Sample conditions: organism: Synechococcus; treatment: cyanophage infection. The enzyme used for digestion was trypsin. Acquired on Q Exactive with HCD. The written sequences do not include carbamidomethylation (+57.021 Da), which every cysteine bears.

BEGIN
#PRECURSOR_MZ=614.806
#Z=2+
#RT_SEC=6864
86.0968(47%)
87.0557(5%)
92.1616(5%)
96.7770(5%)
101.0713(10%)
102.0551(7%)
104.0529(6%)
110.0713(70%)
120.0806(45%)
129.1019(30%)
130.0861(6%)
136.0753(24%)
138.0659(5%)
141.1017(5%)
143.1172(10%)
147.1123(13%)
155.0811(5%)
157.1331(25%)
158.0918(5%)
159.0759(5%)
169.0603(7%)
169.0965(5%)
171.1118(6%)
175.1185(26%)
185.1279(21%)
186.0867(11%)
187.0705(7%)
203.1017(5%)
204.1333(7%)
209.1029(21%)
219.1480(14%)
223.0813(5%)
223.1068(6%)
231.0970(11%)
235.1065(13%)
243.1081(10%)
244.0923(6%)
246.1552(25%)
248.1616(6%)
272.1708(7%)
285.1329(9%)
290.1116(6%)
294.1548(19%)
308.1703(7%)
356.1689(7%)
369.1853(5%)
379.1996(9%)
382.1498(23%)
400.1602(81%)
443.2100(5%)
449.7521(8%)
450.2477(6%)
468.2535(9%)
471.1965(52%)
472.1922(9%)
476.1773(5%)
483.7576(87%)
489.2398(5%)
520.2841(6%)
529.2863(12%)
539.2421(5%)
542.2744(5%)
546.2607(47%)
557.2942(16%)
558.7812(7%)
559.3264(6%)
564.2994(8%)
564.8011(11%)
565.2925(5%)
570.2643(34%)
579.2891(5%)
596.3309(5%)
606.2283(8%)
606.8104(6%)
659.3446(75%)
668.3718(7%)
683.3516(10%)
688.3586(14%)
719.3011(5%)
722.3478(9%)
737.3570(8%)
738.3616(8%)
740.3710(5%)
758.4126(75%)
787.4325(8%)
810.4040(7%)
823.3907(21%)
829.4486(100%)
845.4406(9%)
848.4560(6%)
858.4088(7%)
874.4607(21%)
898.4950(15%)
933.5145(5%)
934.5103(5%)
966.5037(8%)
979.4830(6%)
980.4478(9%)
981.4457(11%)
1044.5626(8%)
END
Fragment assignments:
  175.1185 y1
  246.1552 y2
  489.2398 y4
  546.2607 y5
  659.3446 y6
  758.4126 y7
  829.4486 y8
  966.5037 y9
  483.7576 y9++
  557.2942 y10++
  400.1602 b3
  471.1965 b4
  570.2643 b5
  683.3516 b6
  740.3710 b7
  158.0918 y1-NH3
  382.1498 b3-H2O
  235.1065 a2
  143.1172 int AV-CO
  171.1118 int AV
  209.1029 int HA
  244.0923 int NE
  285.1329 int FH
  308.1703 int HAV
  356.1689 int FHA
  86.0968 imm(L/I)
  87.0557 imm(N)
  102.0551 imm(E)
  110.0713 imm(H)
  120.0806 imm(F)
Best candidate: DFHAVIGNEAR - high
Mods: none
Formula: C53H81N17O17
Backbone bonds with an ion: 9 of 10
Measured neutral mass: 1227.597 Da
Residues the ladder does not order: N8-E9